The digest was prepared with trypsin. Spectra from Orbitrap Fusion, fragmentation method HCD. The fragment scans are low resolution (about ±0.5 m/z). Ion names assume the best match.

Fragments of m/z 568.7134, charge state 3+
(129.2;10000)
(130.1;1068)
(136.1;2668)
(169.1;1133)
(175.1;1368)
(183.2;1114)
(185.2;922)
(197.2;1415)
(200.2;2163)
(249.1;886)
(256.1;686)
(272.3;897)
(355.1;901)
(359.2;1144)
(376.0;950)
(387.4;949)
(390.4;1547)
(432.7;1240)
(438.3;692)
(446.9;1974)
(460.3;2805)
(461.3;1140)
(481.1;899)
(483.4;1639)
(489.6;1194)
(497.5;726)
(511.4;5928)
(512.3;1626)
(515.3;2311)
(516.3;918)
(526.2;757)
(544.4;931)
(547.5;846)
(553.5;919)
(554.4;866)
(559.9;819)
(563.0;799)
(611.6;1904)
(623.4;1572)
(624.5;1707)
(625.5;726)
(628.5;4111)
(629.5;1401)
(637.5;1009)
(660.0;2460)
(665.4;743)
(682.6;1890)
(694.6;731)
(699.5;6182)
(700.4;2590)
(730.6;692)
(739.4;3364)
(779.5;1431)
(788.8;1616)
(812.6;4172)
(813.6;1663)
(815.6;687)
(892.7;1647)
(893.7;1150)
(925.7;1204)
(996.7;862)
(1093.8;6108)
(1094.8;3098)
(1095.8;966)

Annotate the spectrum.
y1 = 175.1 | a2 = 200.2 | y2-H2O = 256.1 | b7++ = 355.1 | y3 = 387.4 | b8++ = 390.4 | b9++ = 446.9 | b5 = 483.4 | y4-H2O = 497.5 | y4 = 515.3 | y4 iso1 = 516.3 | y15+++ = 526.2 | y10++ = 547.5 | p-H2O+++ = 563.0 | y11++ = 611.6 | y5 = 628.5 | y5 iso1 = 629.5 | y13++ or y6-NH3 = 682.6 | y6 = 699.5 | y6 iso1 = 700.4 | y14++ = 739.4 | y15++ = 788.8 | y7 = 812.6 | y7 iso1 = 813.6 | b9 = 892.7 | b9 iso1 = 893.7 | y8 = 925.7 | y9 = 996.7 | y10 = 1093.8 | y10 iso1 = 1094.8

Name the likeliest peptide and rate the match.
  KVLAAKPAIIALQIVR | 0.99